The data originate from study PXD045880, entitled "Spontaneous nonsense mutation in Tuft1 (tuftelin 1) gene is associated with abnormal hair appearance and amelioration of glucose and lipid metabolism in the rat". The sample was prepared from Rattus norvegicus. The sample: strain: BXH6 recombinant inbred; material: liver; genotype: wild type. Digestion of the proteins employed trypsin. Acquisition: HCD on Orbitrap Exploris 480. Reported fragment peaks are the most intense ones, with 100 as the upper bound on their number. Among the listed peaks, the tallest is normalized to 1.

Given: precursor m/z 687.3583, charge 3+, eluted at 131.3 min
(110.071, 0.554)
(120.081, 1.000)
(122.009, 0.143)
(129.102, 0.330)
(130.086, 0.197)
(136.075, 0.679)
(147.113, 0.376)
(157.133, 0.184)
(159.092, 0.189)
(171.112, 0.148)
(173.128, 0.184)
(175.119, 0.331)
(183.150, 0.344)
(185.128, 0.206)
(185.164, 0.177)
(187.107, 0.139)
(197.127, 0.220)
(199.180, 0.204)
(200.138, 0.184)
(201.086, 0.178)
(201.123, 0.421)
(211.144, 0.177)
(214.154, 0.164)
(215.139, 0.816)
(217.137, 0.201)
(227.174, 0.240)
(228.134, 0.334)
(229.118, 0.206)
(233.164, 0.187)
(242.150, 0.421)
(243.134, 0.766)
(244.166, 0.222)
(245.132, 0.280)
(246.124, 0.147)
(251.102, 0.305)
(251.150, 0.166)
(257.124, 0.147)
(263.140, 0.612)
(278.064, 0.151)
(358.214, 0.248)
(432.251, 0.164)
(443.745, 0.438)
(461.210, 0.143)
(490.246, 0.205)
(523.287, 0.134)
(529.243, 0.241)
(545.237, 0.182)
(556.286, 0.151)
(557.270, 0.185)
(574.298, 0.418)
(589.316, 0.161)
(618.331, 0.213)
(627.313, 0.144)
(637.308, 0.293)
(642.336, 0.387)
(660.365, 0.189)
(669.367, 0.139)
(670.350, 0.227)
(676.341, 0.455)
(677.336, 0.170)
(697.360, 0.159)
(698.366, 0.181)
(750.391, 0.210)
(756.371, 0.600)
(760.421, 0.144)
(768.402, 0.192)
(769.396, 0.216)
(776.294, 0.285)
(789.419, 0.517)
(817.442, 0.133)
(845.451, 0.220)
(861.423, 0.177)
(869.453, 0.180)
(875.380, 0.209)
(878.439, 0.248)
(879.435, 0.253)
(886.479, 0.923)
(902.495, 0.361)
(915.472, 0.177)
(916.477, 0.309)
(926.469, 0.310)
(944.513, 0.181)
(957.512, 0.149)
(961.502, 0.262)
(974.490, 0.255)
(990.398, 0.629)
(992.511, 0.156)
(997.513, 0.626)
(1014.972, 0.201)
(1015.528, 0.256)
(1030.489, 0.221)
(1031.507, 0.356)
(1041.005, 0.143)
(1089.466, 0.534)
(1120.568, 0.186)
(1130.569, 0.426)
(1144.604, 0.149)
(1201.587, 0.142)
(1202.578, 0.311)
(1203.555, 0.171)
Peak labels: 159.092 [immonium W]; 175.119 [y1]; 443.745 [y7^2+]; 490.246 [y3]; 589.316 [y4]; 676.341 [y5]; 760.421 [b7]; 789.419 [y6]; 869.453 [y7-NH3]; 886.479 [y7]; 957.512 [y8]; 974.490 [b9]; 1201.587 [y10]
Candidate peptides:
1. MGTLLLMVDEAPLSVEWR	good
Mods: none | Formula: C92H150N22O27S2 | Calculated monoisotopic mass: 2059.0482 Da | Error: +2.4 ppm | Protein: Geranylgeranyl transferase type-2 subunit alpha (Rabggta, Q08602) | Location: 271-288 | Taxon: Rattus norvegicus | Order taken from the database: M1-M7, E16-W17